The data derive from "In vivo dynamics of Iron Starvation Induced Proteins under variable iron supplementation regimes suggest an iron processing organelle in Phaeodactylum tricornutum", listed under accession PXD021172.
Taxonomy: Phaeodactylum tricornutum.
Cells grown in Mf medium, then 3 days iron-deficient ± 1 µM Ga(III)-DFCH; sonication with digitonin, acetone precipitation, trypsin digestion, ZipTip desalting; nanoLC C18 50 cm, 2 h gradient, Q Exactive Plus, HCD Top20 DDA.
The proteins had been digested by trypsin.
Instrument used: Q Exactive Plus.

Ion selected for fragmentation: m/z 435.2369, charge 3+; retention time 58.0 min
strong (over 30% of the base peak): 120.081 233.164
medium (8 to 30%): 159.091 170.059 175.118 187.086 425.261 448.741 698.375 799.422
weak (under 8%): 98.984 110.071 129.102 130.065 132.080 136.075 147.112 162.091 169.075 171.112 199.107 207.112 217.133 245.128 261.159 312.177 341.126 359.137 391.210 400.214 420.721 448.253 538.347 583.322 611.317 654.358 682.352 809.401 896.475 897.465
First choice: FIFPTC(+57.02)LLHR
How sure: firm
Elemental formula: C62H94N16O13S
Share of listed intensity explained: 71%
Backbone bonds with an ion: 8 of 9
Protein match: UDENN domain-containing protein (PHATRDRAFT_42592, B7FNV0)
Position in protein: 366-375
Observed mass: 1302.689 Da
Peak assignments: imm(H) at 110.071; imm(F) at 120.081; int PT-28 at 171.112; y1 at 175.118; int PT at 199.107; int FP-28 at 217.133; a2 at 233.164; int FP at 245.128; b2 at 261.159; y2 at 312.177; int PTC(+57.02)-18 at 341.126; int PTC(+57.02) at 359.137; y6-18(2+) at 391.210; y6(2+) at 400.214; y3 at 425.261; y7(2+) at 448.741; y4 at 538.347; y5 at 698.375; y6 at 799.422; y7 at 896.475